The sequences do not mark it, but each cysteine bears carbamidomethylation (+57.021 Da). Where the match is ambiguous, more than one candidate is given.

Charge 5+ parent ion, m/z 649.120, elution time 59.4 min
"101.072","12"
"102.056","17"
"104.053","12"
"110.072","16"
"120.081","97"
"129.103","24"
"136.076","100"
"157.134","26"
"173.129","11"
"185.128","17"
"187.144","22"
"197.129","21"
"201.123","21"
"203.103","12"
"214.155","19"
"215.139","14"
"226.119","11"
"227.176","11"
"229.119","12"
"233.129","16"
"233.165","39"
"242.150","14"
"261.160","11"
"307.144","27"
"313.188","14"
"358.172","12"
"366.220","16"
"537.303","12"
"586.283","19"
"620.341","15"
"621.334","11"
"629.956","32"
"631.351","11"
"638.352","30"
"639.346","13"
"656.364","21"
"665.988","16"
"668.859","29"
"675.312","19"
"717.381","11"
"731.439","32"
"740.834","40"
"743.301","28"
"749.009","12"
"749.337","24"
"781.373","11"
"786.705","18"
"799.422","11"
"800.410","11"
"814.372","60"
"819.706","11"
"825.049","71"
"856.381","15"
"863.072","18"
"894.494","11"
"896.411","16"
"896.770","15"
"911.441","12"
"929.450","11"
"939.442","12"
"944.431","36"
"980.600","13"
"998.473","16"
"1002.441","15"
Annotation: 856.381 [y7] | 675.312 [y11^2] | 740.834 [y12^2 +M] | 814.372 [y13^2 +F] | 944.431 [y15^2 +PY] | 629.956 [y15^3] | 749.009 [y18^3 +NKD] | 786.705 [y19^3 +I] | 825.049 [y20^3 +D] | 896.411 [y22^3 +TI] | 939.442 [y23^3 +E] | 242.150 [b2 +QL] | 313.188 [b3 +A] | 656.364 [b6 +LET] | 620.341 [b11^2] | 537.303 [b5-H2O] | 638.352 [b6-H2O] | 668.859 [b12-H2O^2] | 717.381 [b13-H2O^2] | 799.422 [b14-NH3^2] | 101.072 [a1] | 214.155 [a2] | 157.134 [int LA-CO] | 185.128 [int LA] | 358.172 [int NKD] | 104.053 [imm(M)] | 110.072 [imm(H)] | 120.081 [imm(F)] | 136.076 [imm(Y)] | 749.337 [y18^3 M+1]
Sequences that fit:
1. QLALETIDINKDPYFMKN[Deamidated]HLGSYECKL	90%
Molecular formula: C145H225N35O45S2
Monoisotopic mass: 3240.5835 Da
Protein's organism: Homo sapiens
Observed mass: 3240.564 Da
Residues whose order the peaks leave open: Q1-L2, N10-K11, P13-Y14, K17-L20, G21-L27

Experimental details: The sample analysed here came from Homo sapiens. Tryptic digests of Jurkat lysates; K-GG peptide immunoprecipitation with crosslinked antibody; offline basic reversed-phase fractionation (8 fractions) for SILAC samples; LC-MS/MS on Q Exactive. The sample: strain: Jurkat; extract: K-GG peptide immunoprecipitation; method: SILAC triple labelling (light/medium/heavy), basic reversed-phase fractionation; fraction: basic reversed-phase fraction 5. Fragment ions were generated by HCD.